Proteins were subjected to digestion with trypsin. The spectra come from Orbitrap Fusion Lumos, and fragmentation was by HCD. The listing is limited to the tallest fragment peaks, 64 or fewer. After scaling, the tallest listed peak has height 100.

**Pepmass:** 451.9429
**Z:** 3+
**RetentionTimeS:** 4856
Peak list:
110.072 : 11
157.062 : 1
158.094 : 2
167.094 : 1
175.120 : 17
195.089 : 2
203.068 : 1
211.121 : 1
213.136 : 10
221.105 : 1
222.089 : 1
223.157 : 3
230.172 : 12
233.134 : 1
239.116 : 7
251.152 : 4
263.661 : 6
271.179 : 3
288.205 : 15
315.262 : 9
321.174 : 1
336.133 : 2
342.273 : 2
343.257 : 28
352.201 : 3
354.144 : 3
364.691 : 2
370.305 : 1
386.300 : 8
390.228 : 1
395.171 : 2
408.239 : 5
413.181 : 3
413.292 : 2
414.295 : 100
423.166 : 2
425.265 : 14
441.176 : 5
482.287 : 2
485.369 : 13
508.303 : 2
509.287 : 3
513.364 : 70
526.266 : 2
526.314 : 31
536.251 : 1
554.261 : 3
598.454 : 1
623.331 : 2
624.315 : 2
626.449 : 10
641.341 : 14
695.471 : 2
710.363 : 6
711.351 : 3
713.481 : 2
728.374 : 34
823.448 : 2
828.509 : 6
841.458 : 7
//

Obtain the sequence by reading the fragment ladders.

A precursor at m/z 451.9429 with charge 3+ means a neutral mass of 1352.807 Da.

y series, read from the C-terminus, beginning at water plus a proton (19.018):
y1 175.120: +156.102 = R
y2 288.205: +113.085 = L/I
y3 425.265: +137.060 = H
y4 526.314: +101.049 = T
y5 641.341: +115.027 = D
y6 728.374: +87.033 = S
y7 841.458: +113.084 = L/I
End of the y ladder to MH+: 512.36 = an unresolved gap

b ions: N-terminus first, starting mass one proton (1.007):
b1 343.257: +342.250 = L/I with the terminal +229.16
b2 414.295: +71.038 = A
b3 513.364: +99.069 = V
b4 626.449: +113.085 = L/I
b5 713.481: +87.032 = S
b6 828.509: +115.028 = D

The match is (+229.16)-IAVLSDTHLR (calculated mass 1352.798 Da). Note that the steps do not separate L from I.

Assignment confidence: very high, 99%
Ion assignments:
  175.120 y1
  288.205 y2
  425.265 y3
  213.136 y3(2+)
  526.314 y4
  263.661 y4(2+)
  641.341 y5
  321.174 y5(2+)
  728.374 y6
  364.691 y6(2+)
  841.458 y7
  343.257 b1
  414.295 b2
  513.364 b3
  626.449 b4
  713.481 b5
  828.509 b6
  158.094 y1-NH3
  271.179 y2-NH3
  408.239 y3-NH3
  508.303 y4-H2O
  509.287 y4-NH3
  623.331 y5-H2O
  624.315 y5-NH3
  710.363 y6-H2O
  711.351 y6-NH3
  823.448 y7-H2O
  695.471 b5-H2O
  315.262 a1
  386.300 a2
  485.369 a3
  598.454 a4
  203.068 int. SD
  211.121 int. TH-CO
  221.105 int. TH-H2O
  223.157 int. HL-CO
  239.116 int. TH
  251.152 int. HL
  336.133 int. DTH-H2O
  352.201 int. THL
  354.144 int. DTH
  441.176 int. SDTH
  110.072 Imm-H
  230.172 cleaved tag